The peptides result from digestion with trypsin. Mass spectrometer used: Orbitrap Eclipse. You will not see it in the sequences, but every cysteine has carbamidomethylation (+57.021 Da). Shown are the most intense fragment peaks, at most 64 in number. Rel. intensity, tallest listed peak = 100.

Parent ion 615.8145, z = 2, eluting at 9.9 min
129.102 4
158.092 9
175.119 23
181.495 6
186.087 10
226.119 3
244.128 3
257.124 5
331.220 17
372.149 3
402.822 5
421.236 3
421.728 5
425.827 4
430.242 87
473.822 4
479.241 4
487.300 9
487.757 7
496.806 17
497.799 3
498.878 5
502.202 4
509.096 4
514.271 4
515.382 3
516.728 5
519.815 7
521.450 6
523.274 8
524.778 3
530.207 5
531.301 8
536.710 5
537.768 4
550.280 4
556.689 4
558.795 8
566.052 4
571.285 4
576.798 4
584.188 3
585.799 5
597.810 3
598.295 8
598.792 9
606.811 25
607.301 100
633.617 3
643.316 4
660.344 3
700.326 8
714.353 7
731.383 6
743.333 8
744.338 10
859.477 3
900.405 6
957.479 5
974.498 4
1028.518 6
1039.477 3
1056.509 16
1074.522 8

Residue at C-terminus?
The residue is arginine (R).

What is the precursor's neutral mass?
1229.614 Da. Working: subtract the proton mass 1.00728 from the m/z, then multiply by 2.

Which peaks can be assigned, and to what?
[(158.092, "a2"), (175.119, "y1"), (186.087, "b2"), (244.128, "int(DK)"), (257.124, "b3"), (331.220, "y2"), (372.149, "b4"), (421.236, "y7-H2O++"), (421.728, "y7-NH3++"), (430.242, "y7++"), (479.241, "y8-NH3++"), (487.757, "y8++"), (514.271, "y4-NH3"), (523.274, "y9++"), (531.301, "y4"), (550.280, "y10-NH3++"), (558.795, "y10++"), (571.285, "b6"), (606.811, "p-H2O++"), (607.301, "p-NH3++"), (643.316, "y5-NH3"), (660.344, "y5"), (700.326, "b7"), (714.353, "y6-NH3"), (731.383, "y6"), (859.477, "y7"), (900.405, "b9"), (957.479, "y8-NH3"), (974.498, "y8"), (1028.518, "y9-NH3"), (1039.477, "b10-NH3"), (1056.509, "b10")]

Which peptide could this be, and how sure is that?
* NAADKAEAERR [high, 99%]

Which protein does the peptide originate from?
GAP45 (TGME49_223940, S8GEQ1), residues 48 to 58.

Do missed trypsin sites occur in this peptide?
2 (after K5 and R10).